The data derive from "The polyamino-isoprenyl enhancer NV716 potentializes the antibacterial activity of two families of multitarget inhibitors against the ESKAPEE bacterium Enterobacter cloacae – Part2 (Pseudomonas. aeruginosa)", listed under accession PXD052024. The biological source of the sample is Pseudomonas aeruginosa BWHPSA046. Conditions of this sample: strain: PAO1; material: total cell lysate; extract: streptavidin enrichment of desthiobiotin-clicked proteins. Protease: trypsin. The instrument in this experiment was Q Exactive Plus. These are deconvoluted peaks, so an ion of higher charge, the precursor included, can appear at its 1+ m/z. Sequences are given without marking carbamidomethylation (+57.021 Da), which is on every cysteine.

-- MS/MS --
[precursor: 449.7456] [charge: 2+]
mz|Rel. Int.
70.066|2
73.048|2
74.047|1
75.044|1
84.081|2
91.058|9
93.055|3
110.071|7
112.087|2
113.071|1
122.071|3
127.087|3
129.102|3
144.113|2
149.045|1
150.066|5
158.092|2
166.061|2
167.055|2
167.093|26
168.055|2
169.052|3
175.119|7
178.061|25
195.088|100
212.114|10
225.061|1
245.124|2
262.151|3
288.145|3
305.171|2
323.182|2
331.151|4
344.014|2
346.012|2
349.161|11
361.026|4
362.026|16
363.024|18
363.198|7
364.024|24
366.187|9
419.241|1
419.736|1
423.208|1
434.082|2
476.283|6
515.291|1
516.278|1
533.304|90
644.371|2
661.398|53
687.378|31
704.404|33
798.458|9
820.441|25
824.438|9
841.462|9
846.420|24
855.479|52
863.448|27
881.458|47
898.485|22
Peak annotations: y1 +R at 175.12, y2 +S at 262.15, y3 +T at 363.20, y4 +L at 476.28, y5 +G at 533.30, y6 +K(+43.01) at 704.40, y7 +H at 841.46, b2 +GH at 195.09, b3 +K(+43.01) at 366.19, b4 +G at 423.21, y1-NH3 at 158.09, y2-NH3 at 245.12, y5-H2O at 515.29, y5-NH3 at 516.28, y6-NH3 at 687.38, y7-NH3 at 824.44, b3-NH3 at 349.16, a2 at 167.09, precursor at 898.49, Imm-H at 110.07, Imm-R-NH3 at 112.09
Interpretation: GHK(+43.01)GLTSR
Match probability: 0.90
Mods: carbamylation on K3 | Precursor error: -1.6 ppm